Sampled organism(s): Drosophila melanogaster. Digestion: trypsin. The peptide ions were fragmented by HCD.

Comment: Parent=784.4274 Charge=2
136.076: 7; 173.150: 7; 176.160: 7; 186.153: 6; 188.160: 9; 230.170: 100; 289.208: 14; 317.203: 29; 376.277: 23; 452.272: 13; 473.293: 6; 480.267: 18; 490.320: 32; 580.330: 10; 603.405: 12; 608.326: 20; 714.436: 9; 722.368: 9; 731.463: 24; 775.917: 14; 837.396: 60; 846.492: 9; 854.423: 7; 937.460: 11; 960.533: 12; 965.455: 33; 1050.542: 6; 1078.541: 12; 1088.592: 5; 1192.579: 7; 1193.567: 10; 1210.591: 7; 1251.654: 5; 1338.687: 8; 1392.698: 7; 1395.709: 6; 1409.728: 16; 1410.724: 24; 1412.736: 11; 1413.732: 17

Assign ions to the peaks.
y1 at 376.277, y2 at 490.320, y3 at 603.405, y4 at 731.463, y5 at 846.492, y6 at 960.533, y7 at 1088.592, y8 at 1251.654, b1 at 317.203, b2 at 480.267, b3 at 608.326, b4 at 722.368, b5 at 837.396, b6 at 965.455, b7 at 1078.541, b8 at 1192.579, y2-NH3 at 473.293, y4-NH3 at 714.436, a1 at 289.208, a2 at 452.272, a3 at 580.330, a6 at 937.460, a7 at 1050.542, precursor-NH3²⁺ at 775.917, Y immonium at 136.076, whole tag at 230.170

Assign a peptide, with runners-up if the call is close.
1) [+229.1629]-SYQNDQINK[+229.1629]: high, 99%

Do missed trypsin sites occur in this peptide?
None present.

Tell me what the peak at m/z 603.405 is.
m/z 603.405 is labelled y3, which refers to the last 3 residues (INK), charge 1+.

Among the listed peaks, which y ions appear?
y1, y2, y3, y4, y5, y6, y7 and y8.

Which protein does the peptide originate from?
Eukaryotic translation initiation factor 3 subunit L (eIF3l, Q9VTU4), residues 325 to 333.